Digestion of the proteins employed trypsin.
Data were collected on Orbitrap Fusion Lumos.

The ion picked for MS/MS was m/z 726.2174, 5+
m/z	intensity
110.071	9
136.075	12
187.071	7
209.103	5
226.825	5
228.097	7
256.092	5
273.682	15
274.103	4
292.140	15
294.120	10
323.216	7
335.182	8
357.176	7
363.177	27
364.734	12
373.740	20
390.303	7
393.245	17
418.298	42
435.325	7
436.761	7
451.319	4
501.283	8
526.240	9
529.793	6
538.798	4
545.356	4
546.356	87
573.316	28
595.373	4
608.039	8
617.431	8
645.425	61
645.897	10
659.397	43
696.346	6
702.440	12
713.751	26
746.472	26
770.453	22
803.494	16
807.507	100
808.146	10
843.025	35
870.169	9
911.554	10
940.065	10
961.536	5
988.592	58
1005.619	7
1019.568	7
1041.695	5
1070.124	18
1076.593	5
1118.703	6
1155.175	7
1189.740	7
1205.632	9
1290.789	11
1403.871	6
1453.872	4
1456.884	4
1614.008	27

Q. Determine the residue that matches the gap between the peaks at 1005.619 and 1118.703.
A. A difference of 113.084 is observed; it matches leucine or isoleucine (L/I), residue mass 113.084.

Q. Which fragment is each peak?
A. [(573.316, "y5"), (1005.619, "y6 +K[TMTpro]"), (1118.703, "y7 +I"), (1189.740, "y8 +A"), (595.373, "y8^2"), (1290.789, "y9 +T"), (645.897, "y9^2"), (1403.871, "y10 +L"), (702.440, "y10^2"), (1614.008, "y12 +PL"), (807.507, "y12^2"), (843.025, "y13^2 +A"), (911.554, "y14^2 +H"), (608.039, "y14^3"), (940.065, "y15^2 +G"), (988.592, "y16^2 +P"), (659.397, "y16^3"), (1070.124, "y17^2 +Y"), (713.751, "y17^3"), (1155.175, "y19^2 +GI"), (770.453, "y19^3"), (808.146, "y20^3 +L"), (870.169, "y22^3 +GE"), (418.298, "b1 +[TMTpro]-I"), (546.356, "b2 +Q"), (645.425, "b3 +V"), (746.472, "b4 +T"), (803.494, "b5 +G"), (1019.568, "b7 +SE"), (1076.593, "b8 +G"), (1205.632, "b9 +E"), (390.303, "a1"), (617.431, "a3"), (187.071, "int(EG)"), (209.103, "int(HA)"), (256.092, "int(GSE-H2O)"), (274.103, "int(GSE)"), (292.140, "int(PGH)"), (357.176, "int(GELG)"), (363.177, "int(PGHA)"), (110.071, "H immonium"), (136.075, "Y immonium")]

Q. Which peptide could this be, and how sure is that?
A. {"[TMTpro]-IQVTGSEGELGIYPGHAPLLTAIK[TMTpro]PGMIR": 0.99}

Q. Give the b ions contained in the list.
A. b1, b2, b3, b4, b5, b7, b8 and b9.

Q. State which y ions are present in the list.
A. y5, y6, y7, y8, y9, y10, y12, y13, y14, y15, y16, y17, y19, y20 and y22.